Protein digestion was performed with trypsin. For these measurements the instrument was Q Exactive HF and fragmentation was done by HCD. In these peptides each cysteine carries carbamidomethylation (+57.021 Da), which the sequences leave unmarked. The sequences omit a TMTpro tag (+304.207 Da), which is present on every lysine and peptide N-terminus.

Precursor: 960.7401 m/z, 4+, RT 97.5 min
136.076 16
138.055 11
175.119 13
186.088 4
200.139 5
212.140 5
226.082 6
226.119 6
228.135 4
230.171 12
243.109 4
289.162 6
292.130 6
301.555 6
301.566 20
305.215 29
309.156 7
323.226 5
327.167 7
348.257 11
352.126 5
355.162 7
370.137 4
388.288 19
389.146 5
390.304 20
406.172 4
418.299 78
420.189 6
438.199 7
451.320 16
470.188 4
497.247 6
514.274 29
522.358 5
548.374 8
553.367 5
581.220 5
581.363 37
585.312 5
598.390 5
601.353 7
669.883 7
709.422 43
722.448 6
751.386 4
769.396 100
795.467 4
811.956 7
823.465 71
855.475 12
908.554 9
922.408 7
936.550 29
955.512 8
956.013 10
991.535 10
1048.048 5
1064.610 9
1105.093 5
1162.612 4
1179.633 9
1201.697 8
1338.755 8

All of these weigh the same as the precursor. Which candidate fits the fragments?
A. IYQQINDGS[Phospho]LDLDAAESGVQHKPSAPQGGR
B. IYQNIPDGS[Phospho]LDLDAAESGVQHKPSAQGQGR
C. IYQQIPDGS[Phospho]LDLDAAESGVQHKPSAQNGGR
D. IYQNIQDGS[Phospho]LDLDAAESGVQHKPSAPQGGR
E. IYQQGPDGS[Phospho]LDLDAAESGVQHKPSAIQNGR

IYQNIQDGS[Phospho]LDLDAAESGVQHKPSAPQGGR (D). The b and y ions that match come to 19 for A, 6 for B, 5 for C, 21 for D and 5 for E.

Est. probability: 0.95
Peak identities:
175.119 y1
289.162 y3
514.274 y5
585.312 y6
769.396 y8
1201.697 y9
601.353 y9++
1338.755 y10
669.883 y10++
811.956 y13++
855.475 y14++
955.512 y16++
1105.093 y19++
1162.612 y20++
418.299 b1
581.363 b2
709.422 b3
823.465 b4
936.550 b5
1064.610 b6
1179.633 b7
497.247 y5-NH3
751.386 y8-H2O
390.304 a1
553.367 a2
795.467 a4
908.554 a5
186.088 int(QG)
200.139 int(NI-CO)
226.119 int(PQ)
228.135 int(NI)
243.109 int(QN)
292.130 int(YQ)
406.172 int(YQN)
136.076 Y immonium
305.215 intact tag
956.013 y16++ isotope